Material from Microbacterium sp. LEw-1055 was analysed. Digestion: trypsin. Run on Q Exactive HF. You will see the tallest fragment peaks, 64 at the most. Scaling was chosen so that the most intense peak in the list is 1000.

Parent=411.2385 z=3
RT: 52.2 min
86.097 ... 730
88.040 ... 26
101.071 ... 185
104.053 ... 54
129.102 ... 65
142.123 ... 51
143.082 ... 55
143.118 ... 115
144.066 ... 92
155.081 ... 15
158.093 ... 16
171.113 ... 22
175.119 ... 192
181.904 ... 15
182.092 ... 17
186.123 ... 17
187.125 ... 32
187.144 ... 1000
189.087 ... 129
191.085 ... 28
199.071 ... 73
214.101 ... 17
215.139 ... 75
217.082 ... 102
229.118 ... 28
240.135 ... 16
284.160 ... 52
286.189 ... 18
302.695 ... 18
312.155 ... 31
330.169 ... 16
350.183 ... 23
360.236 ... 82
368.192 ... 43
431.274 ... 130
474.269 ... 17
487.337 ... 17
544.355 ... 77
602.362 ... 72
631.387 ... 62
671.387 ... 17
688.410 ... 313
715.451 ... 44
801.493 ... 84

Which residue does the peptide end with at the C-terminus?
That is arginine (R).

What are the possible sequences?
TLDTLGSLAGKR
Match probability: 0.99

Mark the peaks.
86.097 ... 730 imm L/I
88.040 ... 26 imm D
101.071 ... 185 unknown
104.053 ... 54 unknown
129.102 ... 65 unknown
142.123 ... 51 unknown
143.082 ... 55 unknown
143.118 ... 115 internal-LG-28
144.066 ... 92 unknown
155.081 ... 15 unknown
158.093 ... 16 y1-17
171.113 ... 22 internal-LG
175.119 ... 192 y1
181.904 ... 15 unknown
182.092 ... 17 unknown
186.123 ... 17 internal-GK
187.125 ... 32 unknown
187.144 ... 1000 a2
189.087 ... 129 internal-DT-28
191.085 ... 28 unknown
199.071 ... 73 internal-DT-18
214.101 ... 17 unknown
215.139 ... 75 b2
217.082 ... 102 internal-DT
229.118 ... 28 internal-LD
240.135 ... 16 unknown
284.160 ... 52 unknown
286.189 ... 18 y2-17
302.695 ... 18 unknown
312.155 ... 31 b3-18
330.169 ... 16 b3
350.183 ... 23 unknown
360.236 ... 82 y3
368.192 ... 43 unknown
431.274 ... 130 y4
474.269 ... 17 unknown
487.337 ... 17 unknown
544.355 ... 77 y5
602.362 ... 72 unknown
631.387 ... 62 y6
671.387 ... 17 y7-17
688.410 ... 313 y7
715.451 ... 44 unknown
801.493 ... 84 y8

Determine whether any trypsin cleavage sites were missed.
1, C-terminal to K11.

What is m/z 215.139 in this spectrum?
m/z 215.139 is labelled b2, which refers to the first 2 residues (TL), charge 1+.

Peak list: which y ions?
y1, y3, y4, y5, y6, y7 and y8.

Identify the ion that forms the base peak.
For m/z 187.144, the assignment is a2: the first 2 residues (TL), charge 1+, minus CO.